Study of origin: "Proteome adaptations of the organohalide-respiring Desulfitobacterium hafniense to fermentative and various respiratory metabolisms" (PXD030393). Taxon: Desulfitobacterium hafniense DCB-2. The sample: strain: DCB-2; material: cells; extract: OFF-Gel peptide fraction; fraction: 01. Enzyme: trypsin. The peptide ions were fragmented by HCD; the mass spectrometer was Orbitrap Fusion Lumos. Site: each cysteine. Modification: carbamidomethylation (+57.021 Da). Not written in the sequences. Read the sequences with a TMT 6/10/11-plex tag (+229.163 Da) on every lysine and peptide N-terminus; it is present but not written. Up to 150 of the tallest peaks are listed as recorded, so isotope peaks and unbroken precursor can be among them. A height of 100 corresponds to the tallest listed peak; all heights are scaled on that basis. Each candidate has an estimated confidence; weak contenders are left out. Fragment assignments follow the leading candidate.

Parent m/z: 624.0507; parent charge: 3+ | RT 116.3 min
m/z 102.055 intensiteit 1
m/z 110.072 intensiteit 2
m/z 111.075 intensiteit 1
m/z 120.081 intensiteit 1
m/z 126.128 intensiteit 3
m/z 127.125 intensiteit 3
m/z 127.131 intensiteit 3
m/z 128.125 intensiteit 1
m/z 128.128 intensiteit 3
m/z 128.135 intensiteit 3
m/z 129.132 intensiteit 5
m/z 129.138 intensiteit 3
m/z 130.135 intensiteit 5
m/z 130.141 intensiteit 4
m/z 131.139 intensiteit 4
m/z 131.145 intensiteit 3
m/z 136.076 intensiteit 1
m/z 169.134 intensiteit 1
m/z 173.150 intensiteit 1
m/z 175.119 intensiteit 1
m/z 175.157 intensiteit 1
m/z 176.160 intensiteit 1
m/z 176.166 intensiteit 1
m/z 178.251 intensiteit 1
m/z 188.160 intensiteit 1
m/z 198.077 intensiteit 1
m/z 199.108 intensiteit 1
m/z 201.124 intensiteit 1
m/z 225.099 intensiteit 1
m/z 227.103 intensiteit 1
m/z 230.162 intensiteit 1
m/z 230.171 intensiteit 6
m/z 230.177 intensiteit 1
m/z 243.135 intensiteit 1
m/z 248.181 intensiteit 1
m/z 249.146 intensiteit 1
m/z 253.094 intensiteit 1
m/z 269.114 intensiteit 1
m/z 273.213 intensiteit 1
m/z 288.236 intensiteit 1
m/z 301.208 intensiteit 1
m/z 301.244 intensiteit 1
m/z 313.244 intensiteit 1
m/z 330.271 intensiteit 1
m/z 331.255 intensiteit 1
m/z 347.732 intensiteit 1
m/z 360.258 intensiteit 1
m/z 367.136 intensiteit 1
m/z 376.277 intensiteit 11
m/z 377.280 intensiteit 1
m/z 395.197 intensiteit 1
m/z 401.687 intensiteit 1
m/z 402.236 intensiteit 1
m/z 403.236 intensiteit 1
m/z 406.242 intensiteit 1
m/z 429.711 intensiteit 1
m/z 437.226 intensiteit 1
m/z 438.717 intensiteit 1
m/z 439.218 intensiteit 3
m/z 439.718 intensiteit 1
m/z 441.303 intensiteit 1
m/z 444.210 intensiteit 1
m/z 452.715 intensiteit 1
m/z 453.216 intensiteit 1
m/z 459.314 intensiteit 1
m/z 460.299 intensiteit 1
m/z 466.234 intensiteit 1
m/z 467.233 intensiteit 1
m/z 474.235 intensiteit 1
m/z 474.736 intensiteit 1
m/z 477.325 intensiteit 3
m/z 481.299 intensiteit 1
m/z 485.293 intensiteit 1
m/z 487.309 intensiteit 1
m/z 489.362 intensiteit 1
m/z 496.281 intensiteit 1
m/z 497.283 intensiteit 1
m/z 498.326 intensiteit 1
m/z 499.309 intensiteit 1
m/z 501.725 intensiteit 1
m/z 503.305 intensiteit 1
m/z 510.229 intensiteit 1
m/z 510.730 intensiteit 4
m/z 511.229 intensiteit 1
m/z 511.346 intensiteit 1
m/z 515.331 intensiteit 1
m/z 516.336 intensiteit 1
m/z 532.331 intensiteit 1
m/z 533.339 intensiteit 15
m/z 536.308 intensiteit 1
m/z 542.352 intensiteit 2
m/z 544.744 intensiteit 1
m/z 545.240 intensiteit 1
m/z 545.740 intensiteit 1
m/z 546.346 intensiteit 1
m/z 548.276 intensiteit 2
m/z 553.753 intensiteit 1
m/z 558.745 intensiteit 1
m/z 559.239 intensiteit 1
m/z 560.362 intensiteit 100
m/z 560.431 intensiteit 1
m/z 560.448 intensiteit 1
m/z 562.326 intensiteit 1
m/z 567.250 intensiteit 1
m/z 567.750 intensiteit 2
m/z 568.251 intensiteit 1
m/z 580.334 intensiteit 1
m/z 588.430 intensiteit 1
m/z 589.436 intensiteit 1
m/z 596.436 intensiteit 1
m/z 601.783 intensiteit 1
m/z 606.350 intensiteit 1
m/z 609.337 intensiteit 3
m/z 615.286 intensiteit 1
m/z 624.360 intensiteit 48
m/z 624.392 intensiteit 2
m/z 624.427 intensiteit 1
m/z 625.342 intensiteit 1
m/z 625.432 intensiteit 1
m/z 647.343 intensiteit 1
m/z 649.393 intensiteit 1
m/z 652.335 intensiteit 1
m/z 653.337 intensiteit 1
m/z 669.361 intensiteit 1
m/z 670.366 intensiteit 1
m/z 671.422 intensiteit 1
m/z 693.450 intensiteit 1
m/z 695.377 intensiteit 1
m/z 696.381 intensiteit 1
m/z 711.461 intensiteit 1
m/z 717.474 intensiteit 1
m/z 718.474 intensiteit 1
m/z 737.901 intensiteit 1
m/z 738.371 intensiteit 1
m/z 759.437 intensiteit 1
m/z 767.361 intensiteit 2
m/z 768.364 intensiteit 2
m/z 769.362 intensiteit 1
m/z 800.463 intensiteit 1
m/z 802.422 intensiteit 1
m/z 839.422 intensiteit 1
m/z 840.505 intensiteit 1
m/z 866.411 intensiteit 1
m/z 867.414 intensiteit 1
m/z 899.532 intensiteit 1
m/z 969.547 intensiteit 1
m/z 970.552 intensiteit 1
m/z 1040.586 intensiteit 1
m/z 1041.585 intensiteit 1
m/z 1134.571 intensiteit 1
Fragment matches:
376.277,y1 +K
489.362,y2 +L
588.430,y3 +V
717.474,y4 +E
580.334,y8^2
301.208,b1 +A
511.346,b3 +PL
711.461,b5 +IS
840.505,b6 +E
969.547,b7 +E
1040.586,b8 +A
693.450,b5-H2O
273.213,a1
102.055,immonium E
230.171,tag ion
126.128,reporter ion
127.125,reporter ion
127.131,reporter ion
128.125,reporter ion
128.128,reporter ion
128.135,reporter ion
129.132,reporter ion
129.138,reporter ion
130.135,reporter ion
130.141,reporter ion
131.139,reporter ion
131.145,reporter ion
377.280,y1 iso1
589.436,y3 iso1
718.474,y4 iso1
970.552,b7 iso1
1041.585,b8 iso1
Call: APLISEEALEVLK, about even, 60%; else none of these, about even, 40%